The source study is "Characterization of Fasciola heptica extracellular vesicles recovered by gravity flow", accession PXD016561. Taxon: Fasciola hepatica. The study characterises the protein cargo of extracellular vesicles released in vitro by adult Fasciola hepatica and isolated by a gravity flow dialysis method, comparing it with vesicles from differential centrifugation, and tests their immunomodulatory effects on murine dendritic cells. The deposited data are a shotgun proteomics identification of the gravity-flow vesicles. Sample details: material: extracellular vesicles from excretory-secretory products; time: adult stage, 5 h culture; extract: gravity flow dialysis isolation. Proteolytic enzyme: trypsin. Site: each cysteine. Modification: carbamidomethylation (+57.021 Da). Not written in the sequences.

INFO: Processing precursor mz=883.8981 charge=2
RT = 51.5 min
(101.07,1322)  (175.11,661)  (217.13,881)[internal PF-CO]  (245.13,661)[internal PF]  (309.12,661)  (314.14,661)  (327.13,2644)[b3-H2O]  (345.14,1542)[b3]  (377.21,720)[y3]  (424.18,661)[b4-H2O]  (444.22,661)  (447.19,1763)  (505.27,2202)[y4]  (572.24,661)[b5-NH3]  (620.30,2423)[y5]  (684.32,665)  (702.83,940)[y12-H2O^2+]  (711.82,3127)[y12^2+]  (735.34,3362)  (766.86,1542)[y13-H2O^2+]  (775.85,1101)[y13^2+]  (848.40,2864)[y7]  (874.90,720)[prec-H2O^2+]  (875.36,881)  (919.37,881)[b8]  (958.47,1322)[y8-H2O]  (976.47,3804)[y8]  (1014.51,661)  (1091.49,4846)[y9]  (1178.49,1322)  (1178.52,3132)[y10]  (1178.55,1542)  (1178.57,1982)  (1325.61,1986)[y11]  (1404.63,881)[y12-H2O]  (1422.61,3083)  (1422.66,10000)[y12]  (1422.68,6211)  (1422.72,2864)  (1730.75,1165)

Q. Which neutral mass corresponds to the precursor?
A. The neutral mass is 1765.782 Da, from (m/z − 1.00728) × 2.

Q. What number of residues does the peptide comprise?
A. 15 residues.

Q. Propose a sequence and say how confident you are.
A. ESQPFSDQIDDQTTR [99%]

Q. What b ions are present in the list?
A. b3 and b8.

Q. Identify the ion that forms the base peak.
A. m/z: 1422.66 | Ion: y12 | Description: the last 12 residues (PFSDQIDDQTTR), charge 1+

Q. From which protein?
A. non-specific serine/threonine protein kinase (D915_004013, A0A4E0RFD5), residues 440 to 454.